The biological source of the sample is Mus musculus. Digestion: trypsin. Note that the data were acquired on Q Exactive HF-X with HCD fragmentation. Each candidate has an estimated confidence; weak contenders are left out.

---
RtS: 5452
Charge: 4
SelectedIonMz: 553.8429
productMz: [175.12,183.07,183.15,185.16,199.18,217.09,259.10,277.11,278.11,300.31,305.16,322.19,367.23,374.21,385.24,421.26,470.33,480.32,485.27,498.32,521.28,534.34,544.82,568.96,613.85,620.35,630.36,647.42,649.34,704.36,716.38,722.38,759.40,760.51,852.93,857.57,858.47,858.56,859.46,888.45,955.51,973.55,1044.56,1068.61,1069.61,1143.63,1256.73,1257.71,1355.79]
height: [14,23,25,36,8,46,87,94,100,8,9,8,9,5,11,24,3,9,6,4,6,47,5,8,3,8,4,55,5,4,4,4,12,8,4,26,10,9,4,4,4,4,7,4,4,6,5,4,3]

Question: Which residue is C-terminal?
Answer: Arginine (R).

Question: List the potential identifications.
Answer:
1) IVATLPYIKQEVPIIIVFR (0.99)

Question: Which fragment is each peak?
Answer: 175.12 is y1; 185.16 is a2; 305.16 is y2-NH3; 322.19 is y2; 367.23 is b4-H2O; 374.21 is int LPY; 385.24 is b4; 421.26 is y3; 470.33 is a5; 480.32 is b5-H2O; 485.27 is int KQEV; 498.32 is b5; 534.34 is y4; 620.35 is b11-NH3++; 630.36 is int PYIKQ; 647.42 is y5; 760.51 is y6; 857.57 is y7; 1256.73 is b11; 1355.79 is b12

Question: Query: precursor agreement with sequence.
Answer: With a calculated m/z of 553.8422, the error comes to +1.4 ppm.